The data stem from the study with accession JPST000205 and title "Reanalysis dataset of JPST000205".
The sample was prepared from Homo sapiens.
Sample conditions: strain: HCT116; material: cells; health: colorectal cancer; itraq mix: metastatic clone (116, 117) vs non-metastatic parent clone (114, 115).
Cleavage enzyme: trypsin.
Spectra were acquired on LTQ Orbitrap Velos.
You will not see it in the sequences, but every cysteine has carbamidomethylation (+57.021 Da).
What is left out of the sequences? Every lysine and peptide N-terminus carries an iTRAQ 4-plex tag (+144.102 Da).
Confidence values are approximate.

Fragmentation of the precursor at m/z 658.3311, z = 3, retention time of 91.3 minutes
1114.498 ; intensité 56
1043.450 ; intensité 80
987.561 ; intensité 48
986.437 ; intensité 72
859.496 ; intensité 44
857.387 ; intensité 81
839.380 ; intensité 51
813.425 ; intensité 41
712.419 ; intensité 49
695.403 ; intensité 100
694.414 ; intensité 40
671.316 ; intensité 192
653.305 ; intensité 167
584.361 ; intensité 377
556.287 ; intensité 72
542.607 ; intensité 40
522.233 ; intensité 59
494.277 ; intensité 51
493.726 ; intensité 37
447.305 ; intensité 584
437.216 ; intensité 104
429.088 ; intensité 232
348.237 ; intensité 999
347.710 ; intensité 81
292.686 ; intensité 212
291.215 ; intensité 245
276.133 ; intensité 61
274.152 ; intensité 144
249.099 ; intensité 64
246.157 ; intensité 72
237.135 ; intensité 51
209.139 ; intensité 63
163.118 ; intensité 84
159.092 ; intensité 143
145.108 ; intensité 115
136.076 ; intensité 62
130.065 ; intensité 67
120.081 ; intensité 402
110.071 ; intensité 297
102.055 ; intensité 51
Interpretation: EYFSWEGAFQHVGK (confidence 0.99)
PTMs: only the fixed ones; Theoretical neutral mass: 1971.9723 Da; Explained intensity: 85%; Bond coverage: 11 of 13; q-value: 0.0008; Protein match: Elongation factor 1-gamma (EEF1G, P26641); Organism: Homo sapiens; Observed mass: 1971.971 Da; Order taken from the database: F3-S4, W5-E6
What each peak is: imm(E) 102.055, imm(H) 110.071, imm(F) 120.081, imm(Y) 136.076, intact tag 145.108, imm(W) 159.092, int(HV-CO) 209.139, int(HV) 237.135, a1 246.157, b1 274.152, int(FQ) 276.133, y1 291.215, y4 2+ 292.686, y2 348.237, b2 437.216, y3 447.305, y8 2+ 494.277, a3 556.287, y4 584.361, b4-H2O 653.305, b4 671.316, y5-NH3 695.403, y5 712.419, b5-H2O 839.380, y6 859.496, b6 986.437, b7 1043.450, b8 1114.498